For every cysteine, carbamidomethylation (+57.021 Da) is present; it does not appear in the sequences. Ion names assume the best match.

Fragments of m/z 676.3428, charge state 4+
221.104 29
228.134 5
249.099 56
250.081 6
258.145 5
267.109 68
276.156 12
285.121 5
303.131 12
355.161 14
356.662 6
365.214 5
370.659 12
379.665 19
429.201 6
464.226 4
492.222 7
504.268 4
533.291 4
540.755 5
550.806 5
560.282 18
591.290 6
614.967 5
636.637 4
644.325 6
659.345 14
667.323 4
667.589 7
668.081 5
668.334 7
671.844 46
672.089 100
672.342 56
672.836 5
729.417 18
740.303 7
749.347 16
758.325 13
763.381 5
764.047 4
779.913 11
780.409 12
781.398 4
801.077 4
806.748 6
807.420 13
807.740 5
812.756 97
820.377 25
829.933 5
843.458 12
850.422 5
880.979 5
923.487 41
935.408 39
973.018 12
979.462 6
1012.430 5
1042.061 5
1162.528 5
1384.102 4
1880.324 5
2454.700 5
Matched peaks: prec-17^4+ (672.089); y21^3+ (812.756); b2 (267.109); b2-18 (249.099); prec-17^4+ iso1 (672.342); prec-18^4+ (671.844); y16^2+ (923.487); b6^2+ (379.665); y6 (729.417); int. PEQ (355.161); b6 (758.325); y7 (843.458); y2 (276.156); y17^2+ (973.018); y20^3+ (780.409); b6-18^2+ (370.659); y13^2+ (779.913); int. HPEQ (492.222); b6-18 (740.303); b7^2+ (429.201); int. PEQHV (591.290); y2-18 (258.145); y9^2+ (550.806); y6^2+ (365.214); y4 (533.291)
Putative IDs:
1. EHPEQHVSTVNSKEEKNPVKEEK (fairly confident)
PTMs: none; Molecular formula: C114H184N34O42; Error: +4.2 ppm; Share of listed intensity explained: 67%; Backbone bonds with an ion: 10 of 22; Organism: Homo sapiens; Order not shown by the fragments: E1-H2, E4-H6, S8-V10, N11-E14, E15-K16, P18-V19, K20-E21, E22-K23

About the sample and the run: Organism: Homo sapiens. Sample details: treatment: SP1 motif DNA; method: label-free; reduction/alkylation: DTT and iodoacetamide. The peptides come from proteins digested with trypsin. Fragmentation method: HCD.